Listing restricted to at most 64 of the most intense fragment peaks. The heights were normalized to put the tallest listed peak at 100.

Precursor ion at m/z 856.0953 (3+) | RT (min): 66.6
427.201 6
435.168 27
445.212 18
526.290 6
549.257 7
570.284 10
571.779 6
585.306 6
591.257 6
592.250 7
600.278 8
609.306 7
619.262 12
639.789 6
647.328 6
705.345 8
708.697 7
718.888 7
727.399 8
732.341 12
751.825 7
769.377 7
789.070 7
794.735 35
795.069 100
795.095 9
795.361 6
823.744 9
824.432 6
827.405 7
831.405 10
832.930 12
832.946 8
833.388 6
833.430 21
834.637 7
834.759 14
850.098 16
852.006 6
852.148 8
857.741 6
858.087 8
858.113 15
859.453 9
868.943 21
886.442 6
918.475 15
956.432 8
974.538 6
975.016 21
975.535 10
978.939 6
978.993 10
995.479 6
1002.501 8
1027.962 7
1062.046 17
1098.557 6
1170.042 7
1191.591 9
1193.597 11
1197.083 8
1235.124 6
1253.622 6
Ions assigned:
1002.501  y8
570.284  y9^2 +H
832.930  y14^2
974.538  y17^2 +IVA
1191.591  y20^2 +PYC(pam)
794.735  y20^3
1235.124  y21^2 +S
445.212  b4
619.262  b5 +C(pam)
732.341  b6 +I
831.405  b7 +V
859.453  y15-18^2
427.201  b4-18
850.098  precursor-18^3
833.430  y14^2 13C
Top hit: PSPYC(pam)IVAPDTVIHC(pam)EGEPIKR
Match probability: 85%
Modified residues: propionamide on C5 and propionamide on C15 | Formula: C113H180N30O34S2 | Error: -3.1 ppm | Bond coverage: 9 of 21 | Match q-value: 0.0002 | Species: Homo sapiens | Measured neutral mass: 2565.264 Da

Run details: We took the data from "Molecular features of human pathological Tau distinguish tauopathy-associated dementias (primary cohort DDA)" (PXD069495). The sample derives from Homo sapiens. Sample conditions: material: cerebral cortex; clinical group: chronic traumatic encephalopathy; extract: sarkosyl-insoluble fraction. Protein cleavage by trypsin. The instrument was timsTOF Pro.